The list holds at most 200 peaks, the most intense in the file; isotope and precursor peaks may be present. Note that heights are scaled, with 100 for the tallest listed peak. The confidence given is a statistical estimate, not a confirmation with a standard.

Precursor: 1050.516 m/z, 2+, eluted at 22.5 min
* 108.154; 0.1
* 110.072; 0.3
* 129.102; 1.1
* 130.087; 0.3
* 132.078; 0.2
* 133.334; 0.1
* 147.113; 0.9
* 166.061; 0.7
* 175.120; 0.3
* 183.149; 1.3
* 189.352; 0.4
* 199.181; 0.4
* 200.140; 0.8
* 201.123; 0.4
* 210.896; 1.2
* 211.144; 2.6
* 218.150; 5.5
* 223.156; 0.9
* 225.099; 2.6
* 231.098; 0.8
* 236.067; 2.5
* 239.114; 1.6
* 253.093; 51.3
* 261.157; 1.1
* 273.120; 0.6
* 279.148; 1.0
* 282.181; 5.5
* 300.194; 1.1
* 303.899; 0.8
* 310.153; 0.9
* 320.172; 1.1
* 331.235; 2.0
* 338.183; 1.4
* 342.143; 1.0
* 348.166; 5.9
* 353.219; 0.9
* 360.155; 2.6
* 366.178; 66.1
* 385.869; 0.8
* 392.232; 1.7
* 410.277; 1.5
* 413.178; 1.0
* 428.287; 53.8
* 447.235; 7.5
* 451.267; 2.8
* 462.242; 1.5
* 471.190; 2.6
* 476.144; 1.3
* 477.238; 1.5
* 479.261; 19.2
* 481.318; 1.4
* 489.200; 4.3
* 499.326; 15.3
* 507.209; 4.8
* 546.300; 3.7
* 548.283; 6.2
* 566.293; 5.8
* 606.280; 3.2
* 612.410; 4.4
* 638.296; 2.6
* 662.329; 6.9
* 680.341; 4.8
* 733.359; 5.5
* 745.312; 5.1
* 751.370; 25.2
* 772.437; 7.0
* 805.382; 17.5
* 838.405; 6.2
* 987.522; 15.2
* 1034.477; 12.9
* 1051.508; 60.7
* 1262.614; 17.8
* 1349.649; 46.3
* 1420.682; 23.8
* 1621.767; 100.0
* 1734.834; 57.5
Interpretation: DHIISNASC(pam)TTNC(cam)LAPLAK - leaning, 75% / another sequence or form - doubtful, 25%
Measured neutral mass: 2099.017 Da
Annotated peaks: [(110.072, "immonium H"), (129.102, "y1-H2O"), (130.087, "y1-NH3"), (147.113, "y1"), (183.149, "internal PL-CO"), (200.140, "y2-H2O"), (201.123, "y2-NH3"), (211.144, "internal PL"), (218.150, "y2"), (225.099, "a2"), (253.093, "b2"), (273.120, "internal SNA"), (282.181, "internal LAP"), (331.235, "y3"), (338.183, "a3"), (348.166, "b3-H2O"), (353.219, "internal APLA"), (366.178, "b3"), (410.277, "y4-H2O"), (428.287, "y4"), (451.267, "a4"), (479.261, "b4"), (499.326, "y5"), (548.283, "b5-H2O"), (566.293, "b5"), (612.410, "y6"), (662.329, "b6-H2O"), (680.341, "b6"), (733.359, "b7-H2O"), (751.370, "b7"), (772.437, "y7"), (838.405, "b8"), (987.522, "y9"), (1262.614, "y11"), (1349.649, "y12"), (1420.682, "y13"), (1621.767, "y15"), (1734.834, "y16")]

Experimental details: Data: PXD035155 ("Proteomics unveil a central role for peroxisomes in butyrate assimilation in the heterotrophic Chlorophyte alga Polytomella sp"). The material is from Polytomella sp. SAG 198.80. Experimental condition: strain: SAG 198.80; material: cells; medium: HAP medium with acetate (1 gC/L); time: exponential growth phase. Proteins were proteolysed with trypsin. Source instrument: Q Exactive HF.